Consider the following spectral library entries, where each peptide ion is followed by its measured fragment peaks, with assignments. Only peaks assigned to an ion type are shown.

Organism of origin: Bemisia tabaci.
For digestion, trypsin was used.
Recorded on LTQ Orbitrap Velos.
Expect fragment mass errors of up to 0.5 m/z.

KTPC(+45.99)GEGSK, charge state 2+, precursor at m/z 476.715
212.18 29 b2-H2O
230.18 42 b2
459.36 88 y5-H2O or b4-NH3
467.99 999 precursor-H2O^2
516.22 23 b5-NH3
626.29 43 y6
627.27 17 y6 isotope
723.25 495 y7
724.24 128 y7 isotope
824.26 193 y8
825.24 55 y8 isotope
Match confidence: 0.99

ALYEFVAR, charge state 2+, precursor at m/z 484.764
175.11 21 y1
185.09 111 b2
246.20 63 y2
392.98 438 y6^2
475.81 66 precursor-H2O^2
477.21 79 b4
478.21 20 b4 isotope
492.33 253 y4
596.26 27 a5
621.30 308 y5
624.28 73 b5
723.34 80 b6
784.33 999 y6
785.30 40 y6 isotope
794.32 43 b7
Match confidence: 0.99

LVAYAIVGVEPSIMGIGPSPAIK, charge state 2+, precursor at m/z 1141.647
518.37 31 b5
631.33 65 b6
669.39 147 y7
670.41 48 y7 isotope
702.48 22 a7
730.52 83 b7
787.54 83 b8
788.50 35 b8 isotope
839.45 77 y9
840.48 25 y9 isotope
886.46 132 b9
887.48 52 b9 isotope
970.49 79 y10
987.48 25 a10
1015.47 163 b10
1016.45 86 b10 isotope
1035.56 147 y21^2
1250.59 28 y13-NH3
1267.58 999 y13
1268.56 585 y13 isotope
1312.54 43 b13
1313.70 22 b13 isotope
1378.67 28 y14-H2O
1396.58 644 y14
1397.58 451 y14 isotope
1443.57 79 b14
1444.67 54 b14 isotope
1495.65 94 y15
1496.73 77 y15 isotope
1500.56 27 b15
1501.61 21 b15 isotope
1552.64 332 y16
1553.62 306 y16 isotope
1613.71 302 b16
1614.68 224 b16 isotope
1651.68 91 y17
1670.73 42 b17
1671.70 40 b17 isotope
1854.70 34 b19
Match confidence: 0.99

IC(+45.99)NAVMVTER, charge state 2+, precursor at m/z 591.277
235.18 51 a2
263.18 54 b2
448.28 268 b4
449.33 24 b4 isotope
504.28 297 y4
505.35 27 y4 isotope
519.18 59 a5
530.16 123 b5-NH3
531.09 25 b5-NH3 isotope
534.75 23 y9^2
547.18 395 b5
548.16 46 b5 isotope
582.05 149 precursor-H2O^2
635.30 999 y5
636.26 150 y5 isotope
661.22 73 b6-NH3
678.28 143 b6
734.37 636 y6
735.42 120 y6 isotope
760.27 135 b7-NH3
761.31 37 b7-NH3 isotope
777.31 125 b7
805.38 169 y7
878.31 35 b8
919.41 387 y8
920.36 89 y8 isotope
Match confidence: 0.99

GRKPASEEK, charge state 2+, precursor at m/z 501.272
197.13 34 b2-NH3
214.15 35 b2
258.27 237 y2-H2O
276.33 192 y2
428.54 229 b8^2
492.48 999 precursor-H2O^2
510.35 67 b5
511.34 19 b5 isotope
579.29 55 b6-H2O
597.33 41 b6
598.42 14 b6 isotope
642.24 36 y6-H2O
660.31 118 y6
661.33 27 y6 isotope
698.40 27 a7
708.36 33 b7-H2O
726.38 851 b7
727.35 224 b7 isotope
770.36 25 y7-H2O
788.34 90 y7
789.35 25 y7 isotope
855.34 399 b8
856.31 158 b8 isotope
Match confidence: 0.99